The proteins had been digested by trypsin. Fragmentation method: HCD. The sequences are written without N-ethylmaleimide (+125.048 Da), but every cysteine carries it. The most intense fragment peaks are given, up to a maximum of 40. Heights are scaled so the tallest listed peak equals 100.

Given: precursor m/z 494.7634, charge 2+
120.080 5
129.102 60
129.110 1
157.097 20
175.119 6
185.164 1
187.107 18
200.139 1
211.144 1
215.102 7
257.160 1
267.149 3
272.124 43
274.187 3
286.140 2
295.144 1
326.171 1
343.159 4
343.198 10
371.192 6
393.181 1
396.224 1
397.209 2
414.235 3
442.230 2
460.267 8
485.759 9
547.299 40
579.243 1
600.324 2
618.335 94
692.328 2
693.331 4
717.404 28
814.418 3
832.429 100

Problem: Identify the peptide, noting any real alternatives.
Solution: GVDVASWVR
Estimated confidence: confident

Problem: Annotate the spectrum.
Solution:
| m/z | ion |
|---|---|
| 129.102 | a2 |
| 157.097 | b2 |
| 175.119 | y1 |
| 187.107 | int VD-28 |
| 215.102 | int VD |
| 257.160 | y2-17 |
| 272.124 | b3 |
| 274.187 | y2 |
| 286.140 | int DVA |
| 343.198 | a4 |
| 371.192 | b4 |
| 414.235 | a5 |
| 442.230 | b5 |
| 460.267 | y3 |
| 485.759 | p-18^2+ |
| 547.299 | y4 |
| 600.324 | y5-18 |
| 618.335 | y5 |
| 717.404 | y6 |
| 832.429 | y7 |